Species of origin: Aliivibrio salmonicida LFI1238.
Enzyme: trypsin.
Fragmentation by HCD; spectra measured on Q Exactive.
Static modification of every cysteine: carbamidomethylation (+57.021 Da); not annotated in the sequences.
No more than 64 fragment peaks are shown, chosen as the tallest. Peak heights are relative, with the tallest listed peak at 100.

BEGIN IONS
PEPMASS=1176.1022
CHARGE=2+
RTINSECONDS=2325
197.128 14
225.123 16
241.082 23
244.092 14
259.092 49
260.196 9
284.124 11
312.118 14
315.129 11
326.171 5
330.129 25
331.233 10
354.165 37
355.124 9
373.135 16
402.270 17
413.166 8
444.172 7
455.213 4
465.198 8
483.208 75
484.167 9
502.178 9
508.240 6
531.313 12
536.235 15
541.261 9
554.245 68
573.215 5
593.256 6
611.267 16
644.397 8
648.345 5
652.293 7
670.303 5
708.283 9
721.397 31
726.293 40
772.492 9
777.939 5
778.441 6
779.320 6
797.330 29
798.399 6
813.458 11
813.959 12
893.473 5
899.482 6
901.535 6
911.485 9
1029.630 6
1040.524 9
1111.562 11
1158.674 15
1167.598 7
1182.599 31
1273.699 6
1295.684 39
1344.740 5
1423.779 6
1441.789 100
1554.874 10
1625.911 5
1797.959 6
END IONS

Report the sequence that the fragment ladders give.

A neutral mass of 2350.190 Da follows from the precursor at m/z 1176.1022 with charge 2+.

y series (read from the C-terminus; start 19.018, water plus a proton):
y2 260.196: +241.178 = possibly K + L/I (order not shown)
y3 331.233: +71.037 = A
y4 402.270: +71.037 = A
y5 531.313: +129.043 = E
y6 644.397: +113.084 = L/I
y7 772.492: +128.095 = K
y8 901.535: +129.043 = E
y9 1029.630: +128.095 = K
y10 1158.674: +129.044 = E
y11 1273.699: +115.025 = D
y12 1344.740: +71.041 = A
y13 1441.789: +97.049 = P
y14 1554.874: +113.085 = L/I
y15 1625.911: +71.037 = A
y17 1797.959: +172.048 = possibly D + G (order not shown)
From the last y ion up to MH+: 553.24 = an unresolved gap

Reading from the N-terminal end, the b series starts at a proton (1.007):
b? 225.123: +224.116 = an unresolved gap
b? 354.165: +129.042 = E
b? 483.208: +129.043 = E
b? 554.245: +71.037 = A
b? 611.267: +57.022 = G
b? 726.293: +115.026 = D
b? 797.330: +71.037 = A

These steps get as far as <224.116>EEAGDALPADEKEKLEAA<241.178>, leaving the gaps open. L is written for L/I.

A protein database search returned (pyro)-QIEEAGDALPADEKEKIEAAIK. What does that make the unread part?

(pyro)-QI accounts for the 224.116 gap (calc. 224.116).
IK accounts for the 241.178 gap (calc. 241.179).
The peptide's calculated mass is 2350.190 Da.

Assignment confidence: confident
Interpreted peaks: 197.128 -> a2; 225.123 -> b2; 241.082 -> int. EE-H2O; 244.092 -> int. AGD; 259.092 -> int. EE; 260.196 -> y2; 284.124 -> int. PAD; 312.118 -> int. EEA-H2O; 315.129 -> int. AGDA; 326.171 -> a3; 330.129 -> int. EEA; 331.233 -> y3; 354.165 -> b3; 373.135 -> int. EAGD; 402.270 -> y4; 413.166 -> int. PADE; 455.213 -> a4; 465.198 -> b4-H2O; 483.208 -> b4; 531.313 -> y5; 536.235 -> b5-H2O; 541.261 -> int. PADEK; 554.245 -> b5; 593.256 -> b6-H2O; 611.267 -> b6; 644.397 -> y6; 670.303 -> int. PADEKE; 708.283 -> b7-H2O; 721.397 -> y13++; 726.293 -> b7; 772.492 -> y7; 777.939 -> y14++; 778.441 -> y14++ iso1; 779.320 -> b8-H2O; 797.330 -> b8; 813.458 -> y15++; 813.959 -> y15++ iso1; 899.482 -> y17++; 901.535 -> y8; 1029.630 -> y9; 1158.674 -> y10; 1167.598 -> precursor-NH3++; 1273.699 -> y11; 1344.740 -> y12; 1423.779 -> y13-H2O; 1441.789 -> y13; 1554.874 -> y14; 1625.911 -> y15; 1797.959 -> y17